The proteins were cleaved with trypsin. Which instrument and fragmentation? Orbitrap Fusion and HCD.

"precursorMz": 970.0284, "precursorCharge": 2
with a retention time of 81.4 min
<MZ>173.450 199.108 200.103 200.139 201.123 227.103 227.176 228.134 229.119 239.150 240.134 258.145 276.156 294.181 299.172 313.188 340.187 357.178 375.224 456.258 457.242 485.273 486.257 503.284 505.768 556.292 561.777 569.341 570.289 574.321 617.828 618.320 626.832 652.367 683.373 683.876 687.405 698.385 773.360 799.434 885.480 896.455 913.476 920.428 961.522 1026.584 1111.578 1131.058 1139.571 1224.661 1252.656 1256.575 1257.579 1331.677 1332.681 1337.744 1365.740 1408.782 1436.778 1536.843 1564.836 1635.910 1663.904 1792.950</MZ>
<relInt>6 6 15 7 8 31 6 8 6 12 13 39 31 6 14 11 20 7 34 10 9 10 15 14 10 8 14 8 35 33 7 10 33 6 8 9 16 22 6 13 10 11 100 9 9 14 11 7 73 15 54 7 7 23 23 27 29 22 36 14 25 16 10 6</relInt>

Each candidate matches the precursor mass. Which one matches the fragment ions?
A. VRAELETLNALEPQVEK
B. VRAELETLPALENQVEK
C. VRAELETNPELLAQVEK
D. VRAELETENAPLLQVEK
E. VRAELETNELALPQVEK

C, sequence VRAELETNPELLAQVEK.

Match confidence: 99%
Peaks accounted for: [(276.16, "y2"), (375.22, "y3"), (503.28, "y4"), (574.32, "y5"), (687.41, "y6"), (1026.58, "y9"), (456.26, "b4"), (569.34, "b5"), (698.39, "b6"), (799.43, "b7"), (913.48, "b8"), (457.24, "b8++"), (505.77, "b9++"), (1139.57, "b10"), (570.29, "b10++"), (1252.66, "b11"), (626.83, "b11++"), (1365.74, "b12"), (683.37, "b12++"), (1436.78, "b13"), (1564.84, "b14"), (1663.90, "b15"), (1792.95, "b16"), (258.15, "y2-H2O"), (485.27, "y4-H2O"), (486.26, "y4-NH3"), (239.15, "b2-NH3"), (896.46, "b8-NH3"), (561.78, "b10-NH3++"), (617.83, "b11-H2O++"), (618.32, "b11-NH3++"), (885.48, "a8"), (1111.58, "a10"), (1224.66, "a11"), (1337.74, "a12"), (1408.78, "a13"), (1536.84, "a14"), (1635.91, "a15"), (961.52, "parent-NH3++"), (199.11, "internal PE-CO"), (200.10, "internal AQ"), (200.14, "internal QV-CO"), (201.12, "internal VE-CO"), (227.10, "internal PE"), (227.18, "internal LL"), (228.13, "internal QV"), (229.12, "internal VE"), (299.17, "internal AQV"), (313.19, "internal LAQ"), (340.19, "internal PEL"), (357.18, "internal QVE"), (652.37, "internal PELLAQ"), (683.88, "b12++ M+1")]